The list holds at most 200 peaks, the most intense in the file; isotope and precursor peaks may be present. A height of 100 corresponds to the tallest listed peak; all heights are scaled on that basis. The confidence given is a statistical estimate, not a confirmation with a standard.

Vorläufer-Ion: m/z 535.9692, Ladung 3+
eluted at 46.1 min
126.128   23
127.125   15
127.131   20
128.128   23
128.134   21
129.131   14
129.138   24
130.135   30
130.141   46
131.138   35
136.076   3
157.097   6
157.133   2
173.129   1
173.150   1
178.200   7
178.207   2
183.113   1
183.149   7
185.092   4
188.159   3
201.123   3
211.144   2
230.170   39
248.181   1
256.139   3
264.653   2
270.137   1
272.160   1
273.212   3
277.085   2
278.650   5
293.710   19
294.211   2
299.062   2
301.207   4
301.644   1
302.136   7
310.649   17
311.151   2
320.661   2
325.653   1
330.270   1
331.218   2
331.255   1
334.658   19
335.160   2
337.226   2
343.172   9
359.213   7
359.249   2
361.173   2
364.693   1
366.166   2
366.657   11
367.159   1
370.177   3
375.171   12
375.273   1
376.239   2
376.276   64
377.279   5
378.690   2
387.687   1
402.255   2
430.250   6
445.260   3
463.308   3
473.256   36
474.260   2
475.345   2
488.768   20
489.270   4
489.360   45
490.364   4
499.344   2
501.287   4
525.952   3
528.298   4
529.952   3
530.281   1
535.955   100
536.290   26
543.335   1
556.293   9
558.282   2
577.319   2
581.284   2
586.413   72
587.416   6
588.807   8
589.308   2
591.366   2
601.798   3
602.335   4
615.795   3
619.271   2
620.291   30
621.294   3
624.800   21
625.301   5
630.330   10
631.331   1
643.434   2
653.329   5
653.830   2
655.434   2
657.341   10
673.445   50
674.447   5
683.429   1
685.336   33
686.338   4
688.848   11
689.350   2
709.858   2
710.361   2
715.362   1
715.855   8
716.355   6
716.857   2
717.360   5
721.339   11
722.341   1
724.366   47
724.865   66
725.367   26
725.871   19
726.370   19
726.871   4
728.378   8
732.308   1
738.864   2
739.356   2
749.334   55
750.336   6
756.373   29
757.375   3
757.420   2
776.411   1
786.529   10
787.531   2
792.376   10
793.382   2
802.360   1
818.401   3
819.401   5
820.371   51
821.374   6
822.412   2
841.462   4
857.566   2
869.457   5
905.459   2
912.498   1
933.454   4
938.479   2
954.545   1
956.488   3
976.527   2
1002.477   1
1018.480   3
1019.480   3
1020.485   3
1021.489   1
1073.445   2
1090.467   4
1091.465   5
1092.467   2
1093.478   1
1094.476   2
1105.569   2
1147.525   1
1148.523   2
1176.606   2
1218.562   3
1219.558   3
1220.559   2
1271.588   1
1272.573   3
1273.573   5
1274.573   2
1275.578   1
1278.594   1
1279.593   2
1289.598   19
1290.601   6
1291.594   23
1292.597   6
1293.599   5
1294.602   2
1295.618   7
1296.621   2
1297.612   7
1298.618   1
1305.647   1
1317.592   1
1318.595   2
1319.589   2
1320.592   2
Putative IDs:
- (+229.16)-ENM(+15.99)EAISPLK(+229.16) - firm
Modifications: a TMT 6/10/11-plex tag on the N-terminus, oxidation on M3 and a TMT 6/10/11-plex tag on K10
Elemental formula: C64[13C]8H122N14[15N]2O22S
Explained intensity: 53%
Bond coverage: 9 of 9
Protein: Actin-like protein 6A (Actl6a, Q9Z2N8)
Location: 80-89
Protein's organism: Mus musculus
Observed mass: 1604.886 Da
Fragment matches: {"376.276": "y1 +K(+229.16)", "489.360": "y2 +L", "586.413": "y3 +P", "293.710": "y3^2+", "673.445": "y4 +S", "337.226": "y4^2+", "786.529": "y5 +I", "857.566": "y6 +A", "359.213": "b1 +(+229.16)-E", "473.256": "b2 +N", "620.291": "b3 +M(+15.99)", "749.334": "b4 +E", "820.371": "b5 +A", "933.454": "b6 +I", "359.249": "y1-17", "655.434": "y4-18", "556.293": "b3-64", "685.336": "b4-64", "732.308": "b4-17", "756.373": "b5-64", "802.360": "b5-18", "869.457": "b6-64", "956.488": "b7-64", "1002.477": "b7-18", "331.218": "a1", "445.260": "a2", "721.339": "a4", "792.376": "a5", "905.459": "a6", "157.097": "internal SP-28", "173.129": "internal IS-28", "183.113": "internal IS-18", "183.149": "internal PL-28", "185.092": "internal SP", "201.123": "internal IS", "211.144": "internal PL", "272.160": "internal AIS", "277.085": "internal M(+15.99)E", "230.170": "intact tag", "126.128": "reporter ion", "127.125": "reporter ion", "127.131": "reporter ion", "128.128": "reporter ion", "128.134": "reporter ion", "129.131": "reporter ion", "129.138": "reporter ion", "130.135": "reporter ion", "130.141": "reporter ion", "131.138": "reporter ion", "294.211": "y3^2+ 13C", "377.279": "y1 13C", "474.260": "b2 13C", "490.364": "y2 13C", "587.416": "y3 13C", "621.294": "b3 13C", "674.447": "y4 13C", "686.338": "b4-64 13C", "722.341": "a4 13C", "750.336": "b4 13C", "757.375": "b5-64 13C", "787.531": "y5 13C", "793.382": "a5 13C", "821.374": "b5 13C"}

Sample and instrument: The biological source of the sample is Mus musculus. Sample conditions: run type: fraction series; material: liver; genotype: Hlcs floxed; time: 24 h fasted; tmt mix: eGFP-injected control and iCre-injected Hlcs liver knockout; fraction: 15. The enzyme used for digestion was trypsin. Instrument: Orbitrap Fusion Lumos; fragmentation: HCD.